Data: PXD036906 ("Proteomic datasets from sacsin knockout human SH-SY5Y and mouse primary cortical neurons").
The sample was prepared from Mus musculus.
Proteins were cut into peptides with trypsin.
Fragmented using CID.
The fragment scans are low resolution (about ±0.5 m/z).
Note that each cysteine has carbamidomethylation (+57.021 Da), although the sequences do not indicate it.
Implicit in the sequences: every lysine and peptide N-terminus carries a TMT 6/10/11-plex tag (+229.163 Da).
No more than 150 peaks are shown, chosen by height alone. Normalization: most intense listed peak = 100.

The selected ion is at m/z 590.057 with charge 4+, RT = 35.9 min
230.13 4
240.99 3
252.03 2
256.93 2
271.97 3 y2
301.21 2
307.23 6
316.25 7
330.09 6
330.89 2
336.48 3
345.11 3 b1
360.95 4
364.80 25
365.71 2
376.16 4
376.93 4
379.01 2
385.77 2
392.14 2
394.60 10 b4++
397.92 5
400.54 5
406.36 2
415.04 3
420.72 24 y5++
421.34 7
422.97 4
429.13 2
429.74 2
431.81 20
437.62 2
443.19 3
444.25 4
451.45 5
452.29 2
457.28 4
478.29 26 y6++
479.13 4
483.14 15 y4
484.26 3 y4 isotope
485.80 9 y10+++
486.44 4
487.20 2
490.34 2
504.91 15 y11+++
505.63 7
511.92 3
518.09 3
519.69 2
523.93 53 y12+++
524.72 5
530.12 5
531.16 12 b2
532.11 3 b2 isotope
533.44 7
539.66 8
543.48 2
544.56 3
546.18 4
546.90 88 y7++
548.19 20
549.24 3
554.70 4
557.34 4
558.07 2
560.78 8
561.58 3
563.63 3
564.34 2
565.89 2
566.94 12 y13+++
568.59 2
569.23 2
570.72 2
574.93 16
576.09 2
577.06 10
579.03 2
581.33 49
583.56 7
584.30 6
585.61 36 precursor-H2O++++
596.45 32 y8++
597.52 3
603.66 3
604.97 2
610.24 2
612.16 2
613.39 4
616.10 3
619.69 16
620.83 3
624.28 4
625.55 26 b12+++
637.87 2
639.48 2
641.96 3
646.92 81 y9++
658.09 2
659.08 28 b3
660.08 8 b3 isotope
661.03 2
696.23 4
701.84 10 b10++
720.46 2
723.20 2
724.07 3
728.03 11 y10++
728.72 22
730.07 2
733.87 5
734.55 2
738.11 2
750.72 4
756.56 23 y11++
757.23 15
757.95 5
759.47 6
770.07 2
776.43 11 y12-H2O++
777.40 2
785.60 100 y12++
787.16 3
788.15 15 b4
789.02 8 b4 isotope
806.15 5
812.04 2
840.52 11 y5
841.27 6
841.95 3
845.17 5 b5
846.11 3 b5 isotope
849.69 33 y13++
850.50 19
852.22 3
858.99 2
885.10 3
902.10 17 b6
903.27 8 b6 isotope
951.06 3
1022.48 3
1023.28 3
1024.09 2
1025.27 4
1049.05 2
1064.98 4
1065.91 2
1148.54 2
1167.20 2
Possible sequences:
  DWQEGGYTVHDKPNPR, probability 99%
Modifications: only the fixed ones
Chemical formula: C99[13C]8H159N27[15N]2O31
Monoisotopic mass: 2356.1966 Da
Protein: Long-chain-fatty-acid--CoA ligase 4 (Acsl4, Q9QUJ7)
Protein positions: 501-516
Taxon: Mus musculus
Precursor neutral mass: 2356.199 Da
Order not fixed by the main ion series: P13-N14, P15-R16